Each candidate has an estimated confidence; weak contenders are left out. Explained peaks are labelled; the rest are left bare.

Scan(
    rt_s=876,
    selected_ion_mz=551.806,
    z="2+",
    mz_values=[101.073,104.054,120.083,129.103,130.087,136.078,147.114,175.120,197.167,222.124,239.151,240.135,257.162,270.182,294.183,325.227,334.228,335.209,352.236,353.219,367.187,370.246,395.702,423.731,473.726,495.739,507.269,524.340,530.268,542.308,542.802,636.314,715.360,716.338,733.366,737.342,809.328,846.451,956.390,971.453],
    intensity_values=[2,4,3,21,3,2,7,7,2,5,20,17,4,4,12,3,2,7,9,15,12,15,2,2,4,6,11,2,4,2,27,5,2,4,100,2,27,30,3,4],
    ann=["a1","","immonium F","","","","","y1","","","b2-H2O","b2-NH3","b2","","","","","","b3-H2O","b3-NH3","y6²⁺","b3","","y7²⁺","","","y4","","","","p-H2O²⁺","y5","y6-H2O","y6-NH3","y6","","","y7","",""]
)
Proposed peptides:
* QKLPEGFQR - 0.99
Mods: none; Calculated mass: 1101.5931 Da; Backbone bonds with an ion: 5 of 8; Neutral mass: 1101.597 Da; Order not shown by the fragments: Q1-K2, G6-Q8

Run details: organism=Desulfofundulus sp. TPOSR. The sample: strain: TPOSR (DSM 110707); genome: GCF_011393055.1; material: cells; treatment: lactate (20 mM) as electron donor; time: mid-exponential phase. The protease used was trypsin. Fragmentation was carried out by HCD, with Orbitrap Exploris 480 as the instrument.